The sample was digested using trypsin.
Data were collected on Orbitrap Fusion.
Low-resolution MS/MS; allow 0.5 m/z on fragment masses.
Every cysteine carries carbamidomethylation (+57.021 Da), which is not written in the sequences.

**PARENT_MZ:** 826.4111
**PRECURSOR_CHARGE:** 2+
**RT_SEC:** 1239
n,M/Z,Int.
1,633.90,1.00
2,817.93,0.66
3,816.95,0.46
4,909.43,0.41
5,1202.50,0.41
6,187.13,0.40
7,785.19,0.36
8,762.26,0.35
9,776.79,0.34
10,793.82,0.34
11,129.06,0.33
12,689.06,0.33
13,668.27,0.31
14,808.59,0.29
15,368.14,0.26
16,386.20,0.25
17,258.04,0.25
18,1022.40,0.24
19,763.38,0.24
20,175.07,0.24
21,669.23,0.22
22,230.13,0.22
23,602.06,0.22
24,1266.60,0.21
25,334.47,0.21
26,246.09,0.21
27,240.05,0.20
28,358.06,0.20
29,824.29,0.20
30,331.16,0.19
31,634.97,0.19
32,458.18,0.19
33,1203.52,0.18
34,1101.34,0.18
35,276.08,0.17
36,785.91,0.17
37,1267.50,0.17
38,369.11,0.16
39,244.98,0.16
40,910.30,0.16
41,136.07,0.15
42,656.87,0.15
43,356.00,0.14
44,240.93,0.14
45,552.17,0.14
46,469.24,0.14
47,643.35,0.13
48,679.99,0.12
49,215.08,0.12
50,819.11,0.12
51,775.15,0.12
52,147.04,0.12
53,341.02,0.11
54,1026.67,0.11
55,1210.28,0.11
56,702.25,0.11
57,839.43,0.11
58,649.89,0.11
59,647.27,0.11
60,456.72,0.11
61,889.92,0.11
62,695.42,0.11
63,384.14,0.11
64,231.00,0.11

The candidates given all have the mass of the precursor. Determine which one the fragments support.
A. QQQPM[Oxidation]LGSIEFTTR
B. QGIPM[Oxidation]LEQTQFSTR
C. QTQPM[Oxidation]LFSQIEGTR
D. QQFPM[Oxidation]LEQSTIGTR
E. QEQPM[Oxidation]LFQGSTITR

Candidate E. The counts of b and y ions that match are 6 for A, 4 for B, 7 for C, 5 for D and 10 for E.

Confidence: secure, 99%
Labelled peaks: y1+ at 175.07, y2+ at 276.08, y7+ at 762.26, y8+ at 909.43, y9+ at 1022.40, y11+ at 1266.60, y11++ at 633.90, b2+ at 258.04, b3+ at 386.20, b2-H2O+ at 240.05, b3-H2O+ at 368.14, a2+ at 230.13, a3+ at 358.06, p-H2O++ at 816.95, y8+ M+1 at 910.30, y11+ M+1 at 1267.50